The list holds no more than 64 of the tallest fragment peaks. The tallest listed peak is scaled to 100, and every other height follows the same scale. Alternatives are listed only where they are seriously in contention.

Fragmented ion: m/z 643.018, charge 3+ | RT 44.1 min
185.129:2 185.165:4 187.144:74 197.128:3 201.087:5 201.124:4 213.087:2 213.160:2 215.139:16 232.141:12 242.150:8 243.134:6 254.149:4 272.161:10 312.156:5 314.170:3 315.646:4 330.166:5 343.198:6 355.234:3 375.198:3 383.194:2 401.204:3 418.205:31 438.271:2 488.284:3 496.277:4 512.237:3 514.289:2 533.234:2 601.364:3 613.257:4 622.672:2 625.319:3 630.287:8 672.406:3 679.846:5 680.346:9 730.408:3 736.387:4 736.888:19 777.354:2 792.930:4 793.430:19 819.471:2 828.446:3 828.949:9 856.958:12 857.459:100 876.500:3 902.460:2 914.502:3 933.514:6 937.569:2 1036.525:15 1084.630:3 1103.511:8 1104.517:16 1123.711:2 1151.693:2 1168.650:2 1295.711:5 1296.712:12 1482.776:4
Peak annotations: 187.14 a2, 197.13 b2-H2O, 215.14 b2, 232.14 y2, 242.15 int. LGA, 254.15 b3-H2O, 272.16 b3, 315.65 y6++, 343.20 b4, 355.23 int. LGAL, 418.21 y4, 438.27 b5-H2O, 533.23 y5, 613.26 y6-NH3, 630.29 y6, 679.85 y13++, 736.39 y14++, 777.35 y7, 792.93 y15++, 828.45 y16++, 856.96 y17++, 1103.51 y11
Possible identities:
1. TLGALLVRPASAFPDGEGR | 99%
Modified residues: none
Formula: C85H139N25O26
Calculated mass: 1926.0323 Da
Explained intensity: 42%
Cleavages seen: 11 of 18
Measured neutral mass: 1926.032 Da

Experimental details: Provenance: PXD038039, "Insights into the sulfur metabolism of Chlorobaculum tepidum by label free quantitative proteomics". The sample analysed here came from Chlorobaculum tepidum TLS. The sample: material: extracellular sulfur globules; time: 40 hours post incubation. Protease for the digest: trypsin. Fragmentation = HCD.